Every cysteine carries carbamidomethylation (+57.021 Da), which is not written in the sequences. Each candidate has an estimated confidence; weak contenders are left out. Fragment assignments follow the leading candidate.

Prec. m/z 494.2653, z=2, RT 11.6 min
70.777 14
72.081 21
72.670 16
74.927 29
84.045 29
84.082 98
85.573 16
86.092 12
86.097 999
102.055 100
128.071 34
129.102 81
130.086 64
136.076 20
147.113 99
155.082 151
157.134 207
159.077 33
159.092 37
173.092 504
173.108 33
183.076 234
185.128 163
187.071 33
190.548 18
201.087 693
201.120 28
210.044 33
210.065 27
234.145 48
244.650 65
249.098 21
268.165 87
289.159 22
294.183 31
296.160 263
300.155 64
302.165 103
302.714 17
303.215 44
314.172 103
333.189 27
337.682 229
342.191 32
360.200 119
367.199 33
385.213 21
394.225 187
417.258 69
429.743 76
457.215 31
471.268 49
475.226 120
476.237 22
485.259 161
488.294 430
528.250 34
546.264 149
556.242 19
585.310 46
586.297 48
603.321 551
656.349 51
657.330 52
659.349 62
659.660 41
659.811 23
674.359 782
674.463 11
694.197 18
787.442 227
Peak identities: y1 147.11 | y2 303.22 | y3 417.26 | y4 488.29 | y4^2+ 244.65 | y5 603.32 | y5^2+ 302.17 | y6 674.36 | y6^2+ 337.68 | y7 787.44 | y7^2+ 394.23 | y8^2+ 429.74 | b2 201.09 | b3 314.17 | y1-18 129.10 | y1-17 130.09 | y4-17 471.27 | y5-18 585.31 | y5-17 586.30 | y6-18 656.35 | y6-17 657.33 | b2-18 183.08 | b3-18 296.16 | b4-18 367.20 | a1 102.06 | a2 173.09 | precursor-18^2+ 485.26 | internal-AL-28 157.13 | internal-AD-28 159.08 | internal-AL 185.13 | internal-AD 187.07 | internal-LAD 300.16 | internal-ANR 342.19 | internal-DANR 457.22 | Imm-E-18 84.05 | Imm-K-17 84.08 | Imm-L/I 86.10
Shortlist:
#1 EALADANRK (0.99)
Molecular formula: C40H70N14O15 | Calculated mass: 986.5145 Da | Error: +1.6 ppm | Share of listed intensity explained: 84% | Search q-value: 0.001 | Protein: Paramyosin (unc-15, P10567) | Location: 441-449 | Stretches of unproven order: none

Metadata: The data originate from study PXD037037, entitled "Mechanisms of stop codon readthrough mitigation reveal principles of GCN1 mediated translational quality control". Species listed for the study: Caenorhabditis elegans and Homo sapiens. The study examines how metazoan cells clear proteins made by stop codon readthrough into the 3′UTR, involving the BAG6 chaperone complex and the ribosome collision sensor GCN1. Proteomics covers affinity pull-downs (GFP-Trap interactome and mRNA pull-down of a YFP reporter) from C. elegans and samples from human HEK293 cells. Enzyme used for proteolysis: trypsin. Instrument used: Q Exactive HF. Fragmentation used: HCD.